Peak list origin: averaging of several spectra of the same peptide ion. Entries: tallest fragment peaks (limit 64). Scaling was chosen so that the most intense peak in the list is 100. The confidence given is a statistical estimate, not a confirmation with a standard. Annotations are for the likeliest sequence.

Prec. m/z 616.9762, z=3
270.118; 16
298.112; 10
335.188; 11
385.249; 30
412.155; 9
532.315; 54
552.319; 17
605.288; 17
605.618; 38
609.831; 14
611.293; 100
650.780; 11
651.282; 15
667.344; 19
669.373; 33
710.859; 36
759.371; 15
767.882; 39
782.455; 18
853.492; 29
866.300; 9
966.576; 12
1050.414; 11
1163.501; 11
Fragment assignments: 385.25 y3, 532.32 y4, 669.37 y5, 335.19 y5++, 782.46 y6, 853.49 y7, 966.58 y8, 552.32 y9++, 609.83 y10++, 667.34 y11++, 710.86 y12++, 767.88 y13++, 759.37 y13-NH3++, 298.11 b2-NH3, 412.16 b3-NH3, 866.30 b7-NH3, 1050.41 b9-NH3, 1163.50 b10-NH3, 650.78 b11-NH3++, 611.29 precursor-NH3+++, 651.28 b11-NH3++ M+1
Rank 1: QWNSDDHLALHFPIR (99%)
Mods: none | Molecular formula: C84H121N25O23 | Theoretical neutral mass: 1847.9067 Da | Cleavages seen: 11 of 14 | Order not fixed by the main ion series: Q1-W2, P13-R15

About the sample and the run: The sample was obtained from Zea mays. Ions fragmented via CID.